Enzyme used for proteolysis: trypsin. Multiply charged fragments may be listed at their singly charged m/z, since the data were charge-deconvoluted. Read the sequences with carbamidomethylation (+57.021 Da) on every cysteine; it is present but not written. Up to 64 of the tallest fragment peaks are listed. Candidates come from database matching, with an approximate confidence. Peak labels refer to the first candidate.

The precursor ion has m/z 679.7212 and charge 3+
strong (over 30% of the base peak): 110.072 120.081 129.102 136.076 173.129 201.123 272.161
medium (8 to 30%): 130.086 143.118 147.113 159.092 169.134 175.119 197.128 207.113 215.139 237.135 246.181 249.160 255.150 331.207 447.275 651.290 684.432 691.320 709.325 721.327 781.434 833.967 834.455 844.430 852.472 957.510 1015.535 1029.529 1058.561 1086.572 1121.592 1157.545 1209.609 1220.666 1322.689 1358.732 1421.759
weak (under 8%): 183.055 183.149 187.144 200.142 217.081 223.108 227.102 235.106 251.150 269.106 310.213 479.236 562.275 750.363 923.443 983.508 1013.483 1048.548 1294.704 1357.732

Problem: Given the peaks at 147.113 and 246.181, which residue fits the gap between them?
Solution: Observed 99.068, residue mass 99.068, matched to valine (V).

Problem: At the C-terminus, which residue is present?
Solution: K, that is, lysine.

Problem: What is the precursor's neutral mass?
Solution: Mass (neutral) 2036.142 Da, computed as (m/z − 1.00728) × 3.

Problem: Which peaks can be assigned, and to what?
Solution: 110.072 [Imm-H]; 129.102 [y1-H2O+]; 130.086 [y1-NH3+]; 147.113 [y1+]; 173.129 [y3++]; 201.123 [b2+]; 246.181 [y2+]; 272.161 [b3+]; 310.213 [PVI internal]; 447.275 [PVIH internal]; 684.432 [y6+]; 833.967 [y15++]; 1121.592 [y10+]; 1220.666 [y11+]; 1357.732 [y12+]

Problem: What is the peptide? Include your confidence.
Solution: SIAVPVIHVNADHPELVVK - high, 99%

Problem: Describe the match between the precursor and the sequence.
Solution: 0.0 ppm, based on a calculated m/z of 679.7212.

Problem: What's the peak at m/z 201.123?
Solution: The m/z 201.123 peak is b2+, meaning the first 2 residues (SI), charge 1+.